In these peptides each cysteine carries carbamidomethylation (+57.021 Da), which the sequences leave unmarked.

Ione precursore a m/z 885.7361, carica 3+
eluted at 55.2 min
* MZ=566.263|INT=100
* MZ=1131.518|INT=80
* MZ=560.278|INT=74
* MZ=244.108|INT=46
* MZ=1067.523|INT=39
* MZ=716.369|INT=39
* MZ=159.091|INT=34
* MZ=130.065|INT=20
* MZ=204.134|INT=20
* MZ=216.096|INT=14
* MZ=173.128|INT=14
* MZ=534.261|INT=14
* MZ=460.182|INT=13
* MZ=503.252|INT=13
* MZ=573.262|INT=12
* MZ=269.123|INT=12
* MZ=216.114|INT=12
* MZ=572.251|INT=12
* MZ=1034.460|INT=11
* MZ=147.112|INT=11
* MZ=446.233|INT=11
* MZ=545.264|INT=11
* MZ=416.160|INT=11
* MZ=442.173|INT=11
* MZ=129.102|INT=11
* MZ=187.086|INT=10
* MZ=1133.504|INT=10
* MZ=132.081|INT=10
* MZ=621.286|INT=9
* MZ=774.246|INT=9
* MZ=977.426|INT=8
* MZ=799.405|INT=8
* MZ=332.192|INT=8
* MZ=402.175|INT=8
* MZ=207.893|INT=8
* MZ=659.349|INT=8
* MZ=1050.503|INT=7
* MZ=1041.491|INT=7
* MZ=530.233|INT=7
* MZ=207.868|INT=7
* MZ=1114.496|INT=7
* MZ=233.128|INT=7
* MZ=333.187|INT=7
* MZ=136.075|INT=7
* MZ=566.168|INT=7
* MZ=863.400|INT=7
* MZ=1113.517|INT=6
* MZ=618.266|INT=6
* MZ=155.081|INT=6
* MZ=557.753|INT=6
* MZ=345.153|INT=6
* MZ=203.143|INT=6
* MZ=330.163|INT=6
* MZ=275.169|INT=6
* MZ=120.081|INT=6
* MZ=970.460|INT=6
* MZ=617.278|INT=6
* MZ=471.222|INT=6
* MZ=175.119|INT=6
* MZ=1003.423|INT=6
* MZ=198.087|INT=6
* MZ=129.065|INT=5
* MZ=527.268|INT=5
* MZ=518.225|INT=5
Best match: GWTDITSFSWGASQPGNM[Oxidation]GVGGGGGAGK
Confidence: almost certain, 99%
Alternatives: n/a
Chemical formula: C114H167N33O39S; Calculated mass: 2654.1820 Da; Bonds covered: 16 of 27
Peak assignments:
566.263	y14^2+
1131.518	y14
560.278	y8
244.108	b2
1067.523	y14-CH4SO
716.369	y10
159.091	Imm-W
204.134	y2
216.096	int SQ
534.261	y14-CH4SO^2+
460.182	b4
503.252	y7
573.262	b5
269.123	int PGN
216.114	a2
572.251	int PGNM[Oxidation]GV
1034.460	y13
147.112	y1
446.233	y6
416.160	int PGNM[Oxidation]
442.173	b4-H2O
129.102	y1-H2O
977.426	b9-H2O
799.405	y11-CH4SO
332.192	y4
402.175	int SWGA
659.349	y9
1114.496	y14-NH3
863.400	y11
155.081	int PG
557.753	y14-NH3^2+
345.153	b3
330.163	int TDI
275.169	y3
120.081	Imm-F
198.087	int SQ-H2O
129.065	int GA

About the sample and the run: Enzyme: trypsin. Fragmentation was carried out by HCD, with Q Exactive as the instrument.